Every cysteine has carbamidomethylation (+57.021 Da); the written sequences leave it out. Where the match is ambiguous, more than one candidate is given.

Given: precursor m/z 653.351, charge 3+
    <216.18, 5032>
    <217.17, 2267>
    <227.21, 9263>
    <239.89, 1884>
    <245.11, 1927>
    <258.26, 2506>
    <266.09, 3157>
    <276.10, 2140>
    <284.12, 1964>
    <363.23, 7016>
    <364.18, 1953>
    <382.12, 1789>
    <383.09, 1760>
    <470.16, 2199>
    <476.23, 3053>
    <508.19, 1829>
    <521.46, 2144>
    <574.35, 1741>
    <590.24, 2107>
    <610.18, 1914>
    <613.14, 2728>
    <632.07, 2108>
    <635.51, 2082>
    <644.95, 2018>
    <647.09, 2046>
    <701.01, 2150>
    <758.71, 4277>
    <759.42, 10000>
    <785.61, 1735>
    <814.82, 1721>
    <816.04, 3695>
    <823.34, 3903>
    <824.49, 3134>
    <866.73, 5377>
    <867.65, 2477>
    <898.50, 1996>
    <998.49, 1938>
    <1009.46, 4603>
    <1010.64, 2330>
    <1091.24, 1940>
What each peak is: 276.10 = y2 +EK, 363.23 = y3 +S, 476.23 = y4 +I, 613.14 = y5 +H, 823.34 = y7 +PL, 1009.46 = y9 +GE, 758.71 = y14(2+), 816.04 = y15(2+) +N, 866.73 = y16(2+) +T, 227.21 = b2 +IL, 364.18 = y3+i, 1010.64 = y9+i
Peptide call: ILTNPSVSHGEPLHISEK [secure]
Elemental formula: C86H140N24O28; Calculated monoisotopic mass: 1957.0269 Da; Matched intensity: 42%; From protein: Polyketide synthase PksJ (pksJ, P40806); Position in protein: 9-26; Species: Bacillus subtilis; Neutral mass: 1957.031 Da; Order taken from the database: P5-H9, G10-E11, P12-L13, E17-K18

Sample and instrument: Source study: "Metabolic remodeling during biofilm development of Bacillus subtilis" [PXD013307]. Organism(s): Bacillus subtilis subsp. subtilis NCIB 3610 = ATCC 6051 = DSM 10. Sample details: strain: NCIB 3610; material: pellicle biofilm cells; time: 28 h. The protease here was trypsin. Fragmentation was done with HCD. Low-resolution MS/MS; allow 0.5 m/z on fragment masses.